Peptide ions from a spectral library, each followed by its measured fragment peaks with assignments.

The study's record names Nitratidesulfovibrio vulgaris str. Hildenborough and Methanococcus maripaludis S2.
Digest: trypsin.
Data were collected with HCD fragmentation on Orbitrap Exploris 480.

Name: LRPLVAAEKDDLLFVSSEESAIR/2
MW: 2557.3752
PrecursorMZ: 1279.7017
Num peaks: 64
129.102 37
141.292 34
141.304 40
142.225 33
142.235 332
142.251 724
142.291 341
142.306 785
142.346 98
142.362 230
159.074 43
175.119 200 y(1)
211.145 34
253.166 208 b(2)-NH3
270.194 159 b(2)
320.023 32
320.070 30
320.151 34
320.194 35
446.273 184 y(4)
575.315 121 y(5)
579.402 30 b(5)
850.516 97 b(8)
878.428 38 y(8)
879.428 39 y(8) isotope
939.486 29
977.487 32 y(9)
978.613 33 b(9)
979.608 39 b(9) isotope
1093.639 305 b(10)
1094.645 337 b(10) isotope
1136.603 32 y(21)-NH3^2
1145.583 81
1146.112 58
1193.172 31
1193.628 36
1208.668 295 b(11)
1209.669 391 b(11) isotope
1250.186 69
1250.666 45
1251.688 35
1258.683 45
1259.179 121
1262.648 68
1263.180 68
1265.198 49
1266.221 36
1271.198 450
1271.693 999
1281.488 234
1281.674 53
1282.160 38
1350.737 265 y(12)
1351.732 344 y(12) isotope
1465.757 151 y(13)
1466.754 330
1581.799 62
1673.846 38
1674.867 58
1709.861 42
1710.889 30
1826.386 38
1827.232 49
2290.236 34
Assignment confidence: very strong

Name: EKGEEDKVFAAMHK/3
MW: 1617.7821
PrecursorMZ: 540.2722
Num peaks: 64
102.056 46 a(1)
110.072 258 imm H
120.081 147 imm F
129.103 999 y(1)-H2O
130.087 78 y(1)-NH3
147.113 127 y(1)
156.077 50
187.072 53 internal GE
219.150 52
222.125 65
226.120 62
240.135 294 b(2)-H2O
244.131 43 internal DK
249.099 52
266.162 99 y(2)-H2O
284.173 174 y(2)
352.683 67 y(6)^2
355.163 36
411.181 43 internal AAMH
415.215 75 y(3)
426.202 65 b(4)-H2O
435.225 123
440.216 85
444.223 50
449.222 108 b(8)-H2O^2
466.269 46 y(8)^2
468.241 35 y(4)-H2O
486.252 177 y(4)
491.579 40
497.255 55 y(13)^3
508.759 65
523.778 52 y(9)^2
528.263 90
530.258 43
534.267 282 precursor-H2O^3
534.601 329 precursor-H2O^3 isotope
555.243 62 b(5)-H2O
557.289 334 y(5)
558.274 114 b(10)-H2O^2
559.242 55
576.262 46
588.303 35 y(10)^2
640.297 53
652.261 34
658.310 111
670.271 144 b(6)-H2O
672.329 84 y(12)-H2O^2
681.333 413 y(12)^2
686.348 96
687.339 56 y(6)-NH3
688.279 75 b(6)
704.358 660 y(6)
718.380 45
736.853 61 b(13)^2
745.864 44
746.357 33
798.367 166 b(7)-H2O
803.429 179 y(7)
816.378 102 b(7)
853.383 36
854.381 84
879.431 33
897.437 56 b(8)-H2O
1078.489 43
Assignment confidence: very strong

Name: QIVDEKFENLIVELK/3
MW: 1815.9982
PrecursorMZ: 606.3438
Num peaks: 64
101.072 97 a(1)
102.055 141 imm E
120.081 588 imm F
129.066 140
129.103 999 y(1)-H2O
130.087 189 y(1)-NH3
136.076 525
147.113 392 y(1)
157.134 212
159.113 602
169.134 102
185.165 98
187.108 179 internal VD-CO
196.145 260
197.129 505
214.156 710 a(2)
215.104 116 internal VD
224.140 162 b(2)-H2O
229.118 160 internal VE
240.135 164
242.151 150 b(2)
260.197 577 y(2)
342.204 166 internal IVE
344.148 91 internal VDE
371.229 170 y(3)-H2O
389.242 246 y(3)
421.726 101 b(7)-H2O^2
438.237 170 b(4)-H2O
449.768 229
474.265 116
486.248 124 b(8)-H2O^2
488.310 785 y(4)
567.283 147 b(5)-H2O
573.335 107
591.303 107
599.811 157 b(10)-H2O^2
600.338 664 precursor-H2O^3
601.396 692 y(5)
616.866 250 y(10)^2
656.345 101
672.395 95
672.880 116 y(11)-NH3^2
681.387 236 y(11)^2
695.367 110 b(6)-H2O
714.487 199 y(6)
730.395 160 y(12)-NH3^2
736.406 200
738.904 336 y(12)^2
762.905 123
788.440 492 y(13)^2
808.383 95
816.889 124
828.526 272 y(7)
843.432 95 b(7)-NH3
884.943 144
885.437 193
957.566 347 y(8)
958.470 199
975.484 114
993.988 192
1037.503 174
1086.514 125 b(9)-NH3
1088.562 110
1104.633 419 y(9)
Assignment confidence: very strong